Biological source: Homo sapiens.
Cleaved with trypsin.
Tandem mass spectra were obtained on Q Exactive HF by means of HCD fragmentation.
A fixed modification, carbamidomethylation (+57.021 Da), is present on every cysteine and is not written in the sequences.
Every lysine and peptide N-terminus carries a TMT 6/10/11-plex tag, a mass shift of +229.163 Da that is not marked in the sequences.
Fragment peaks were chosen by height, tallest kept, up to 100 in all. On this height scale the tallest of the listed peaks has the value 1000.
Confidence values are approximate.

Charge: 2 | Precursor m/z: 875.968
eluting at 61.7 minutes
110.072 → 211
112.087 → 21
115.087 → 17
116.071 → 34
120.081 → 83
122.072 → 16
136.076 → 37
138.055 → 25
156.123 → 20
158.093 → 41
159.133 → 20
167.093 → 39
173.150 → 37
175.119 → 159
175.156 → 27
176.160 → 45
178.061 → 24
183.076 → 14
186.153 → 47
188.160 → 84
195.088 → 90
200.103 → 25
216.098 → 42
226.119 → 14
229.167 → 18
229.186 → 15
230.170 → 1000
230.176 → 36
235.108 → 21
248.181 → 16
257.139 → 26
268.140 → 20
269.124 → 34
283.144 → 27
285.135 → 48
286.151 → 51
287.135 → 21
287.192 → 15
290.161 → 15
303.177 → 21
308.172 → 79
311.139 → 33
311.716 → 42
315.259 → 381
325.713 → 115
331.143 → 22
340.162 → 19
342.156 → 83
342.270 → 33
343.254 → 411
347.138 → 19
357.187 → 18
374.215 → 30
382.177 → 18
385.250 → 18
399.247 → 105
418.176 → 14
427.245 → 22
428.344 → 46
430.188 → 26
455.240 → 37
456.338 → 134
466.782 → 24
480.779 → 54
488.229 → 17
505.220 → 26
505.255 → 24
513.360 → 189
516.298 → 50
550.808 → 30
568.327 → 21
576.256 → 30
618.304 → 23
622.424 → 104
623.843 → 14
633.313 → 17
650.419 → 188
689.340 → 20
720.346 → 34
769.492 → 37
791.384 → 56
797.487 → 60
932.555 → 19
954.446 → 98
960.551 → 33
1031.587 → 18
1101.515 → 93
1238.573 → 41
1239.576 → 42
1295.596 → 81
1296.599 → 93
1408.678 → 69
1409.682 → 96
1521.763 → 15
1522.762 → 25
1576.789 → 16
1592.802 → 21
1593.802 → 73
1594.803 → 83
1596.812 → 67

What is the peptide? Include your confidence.
IIGHFYASQMAQR
Conf.: confident, 99%

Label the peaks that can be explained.
110.07: imm(H) | 112.09: imm(R-NH3) | 120.08: imm(F) | 136.08: imm(Y) | 158.09: y1-NH3 | 167.09: int GH-CO | 175.12: y1 | 195.09: int GH | 200.10: int AQ | 216.10: int SQ | 230.17: tag ion | 235.11: int YA | 257.14: int HF-CO | 269.12: int ASQ-H2O | 283.14: int FY-CO | 285.14: int HF | 286.15: y2-NH3 | 287.14: int ASQ | 303.18: y2 | 308.17: int IGH | 311.14: int FY | 315.26: a1 | 331.14: int QMA | 342.16: int GHF | 343.25: b1 | 347.14: int SQM | 357.19: y3-NH3 | 374.22: y3 | 382.18: int FYA | 418.18: int ASQM | 428.34: a2 | 455.24: int IGHF | 456.34: b2 | 480.78: b6^2 | 488.23: y4-NH3 | 505.22: int GHFY | 505.26: y4 | 513.36: b3 | 516.30: b7^2 | 550.81: b8-H2O^2 | 622.42: a4 | 623.84: b9^2 | 633.31: y5 | 650.42: b4 | 720.35: y6 | 769.49: a5 | 791.38: y7 | 797.49: b5 | 932.56: a6 | 954.45: y8 | 960.55: b6 | 1031.59: b7 | 1101.52: y9 | 1238.57: y10 | 1239.58: y10 iso1 | 1295.60: y11 | 1296.60: y11 iso1 | 1408.68: y12 | 1409.68: y12 iso1

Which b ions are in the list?
b1, b2, b3, b4, b5, b6, b7 and b9.

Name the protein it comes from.
Insulin-like growth factor 2 mRNA-binding protein 1 (IGF2BP1, Q9NZI8), residues 539 to 551.

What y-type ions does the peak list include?
y1, y2, y3, y4, y5, y6, y7, y8, y9, y10, y11 and y12.

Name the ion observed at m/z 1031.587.
You are looking at b7 at m/z 1031.587, which corresponds to the first 7 residues (IIGHFYA), charge 1+.